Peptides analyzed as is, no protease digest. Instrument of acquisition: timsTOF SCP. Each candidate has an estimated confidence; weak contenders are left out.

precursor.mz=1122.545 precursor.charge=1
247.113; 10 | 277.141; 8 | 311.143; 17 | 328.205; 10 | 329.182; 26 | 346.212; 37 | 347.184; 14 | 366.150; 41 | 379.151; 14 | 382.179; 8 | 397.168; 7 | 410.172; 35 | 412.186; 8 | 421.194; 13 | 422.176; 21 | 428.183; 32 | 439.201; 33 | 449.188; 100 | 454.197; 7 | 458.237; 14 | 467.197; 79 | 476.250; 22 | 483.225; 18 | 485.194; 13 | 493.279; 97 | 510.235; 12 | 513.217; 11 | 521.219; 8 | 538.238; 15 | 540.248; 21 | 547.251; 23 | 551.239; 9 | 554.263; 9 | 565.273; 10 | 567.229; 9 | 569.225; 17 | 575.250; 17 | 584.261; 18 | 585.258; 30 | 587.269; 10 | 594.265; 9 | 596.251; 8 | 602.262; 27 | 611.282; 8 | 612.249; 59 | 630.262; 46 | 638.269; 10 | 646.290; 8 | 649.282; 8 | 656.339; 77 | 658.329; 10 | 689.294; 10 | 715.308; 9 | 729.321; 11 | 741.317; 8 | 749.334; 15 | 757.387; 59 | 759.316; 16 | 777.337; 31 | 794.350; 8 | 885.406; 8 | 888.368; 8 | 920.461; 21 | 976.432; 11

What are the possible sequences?
AMYTYFQAK (high, 99%)

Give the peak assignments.
449.188,b4-18
493.279,y4
467.197,b4
656.339,y5
612.249,b5-18
757.387,y6
630.262,b5
366.150,b3
346.212,y3
410.172,internal YTY-18
439.201,a4
428.183,internal YTY
777.337,b6
602.262,a5
476.250,y4-17
920.461,y7
540.248,internal TYFQ
575.250,internal YTYF
311.143,internal YF
759.316,b6-18
749.334,a6
510.235,internal YFQA
976.432,b8
328.205,y3-18
412.186,internal TYF
888.368,b7-17

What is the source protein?
Sulfhydryl oxidase 1 (QSOX1, O00391), residues 726 to 734.

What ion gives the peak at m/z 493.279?
Ion: y4. m/z: 493.279. Corresponds to the last 4 residues (FQAK), charge 1+.

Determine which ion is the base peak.
The peak at m/z 449.188 is the ion b4-18, which here means the first 4 residues (AMYT), charge 1+ after loss of water.